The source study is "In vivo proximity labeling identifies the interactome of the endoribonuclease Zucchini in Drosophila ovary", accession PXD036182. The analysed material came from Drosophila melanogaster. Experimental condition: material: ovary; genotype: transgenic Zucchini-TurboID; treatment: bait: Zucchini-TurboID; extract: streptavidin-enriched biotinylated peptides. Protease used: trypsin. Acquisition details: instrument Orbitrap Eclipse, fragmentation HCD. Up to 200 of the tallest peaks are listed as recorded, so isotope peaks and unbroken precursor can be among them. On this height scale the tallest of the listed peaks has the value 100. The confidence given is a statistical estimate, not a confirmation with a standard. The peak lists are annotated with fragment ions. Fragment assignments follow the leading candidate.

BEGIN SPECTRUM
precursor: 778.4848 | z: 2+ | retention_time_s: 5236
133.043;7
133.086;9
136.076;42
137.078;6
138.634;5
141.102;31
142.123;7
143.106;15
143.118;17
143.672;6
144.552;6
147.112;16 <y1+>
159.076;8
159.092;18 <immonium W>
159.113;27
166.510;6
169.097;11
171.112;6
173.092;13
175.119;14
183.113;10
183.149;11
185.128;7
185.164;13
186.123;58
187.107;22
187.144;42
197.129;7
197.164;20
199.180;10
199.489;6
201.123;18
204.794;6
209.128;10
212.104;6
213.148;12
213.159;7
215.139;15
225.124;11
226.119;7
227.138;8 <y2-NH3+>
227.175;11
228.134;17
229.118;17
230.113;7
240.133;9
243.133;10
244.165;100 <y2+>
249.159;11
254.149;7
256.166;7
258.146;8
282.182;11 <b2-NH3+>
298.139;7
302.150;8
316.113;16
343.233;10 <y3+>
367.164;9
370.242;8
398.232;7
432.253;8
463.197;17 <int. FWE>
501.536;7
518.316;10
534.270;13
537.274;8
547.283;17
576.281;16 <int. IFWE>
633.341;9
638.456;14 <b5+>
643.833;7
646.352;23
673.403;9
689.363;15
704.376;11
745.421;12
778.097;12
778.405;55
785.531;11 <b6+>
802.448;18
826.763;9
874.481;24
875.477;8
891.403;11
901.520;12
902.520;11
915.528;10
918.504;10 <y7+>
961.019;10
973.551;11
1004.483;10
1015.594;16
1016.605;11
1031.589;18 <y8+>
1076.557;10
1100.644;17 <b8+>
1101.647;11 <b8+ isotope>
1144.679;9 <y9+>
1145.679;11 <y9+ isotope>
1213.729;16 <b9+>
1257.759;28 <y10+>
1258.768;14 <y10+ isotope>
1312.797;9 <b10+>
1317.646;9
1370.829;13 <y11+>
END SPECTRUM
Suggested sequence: K[Carbamidomethyl]LLLIFWEIVPK 55% / [Carbamidomethyl]-KLLLIFWEIVPK 35%
Too few site-determining ions to place the modification firmly.
Protein match: Coatomer subunit beta (betaCOP, P45437); Location: 74-85; Taxon: Drosophila melanogaster; Measured neutral mass: 1554.955 Da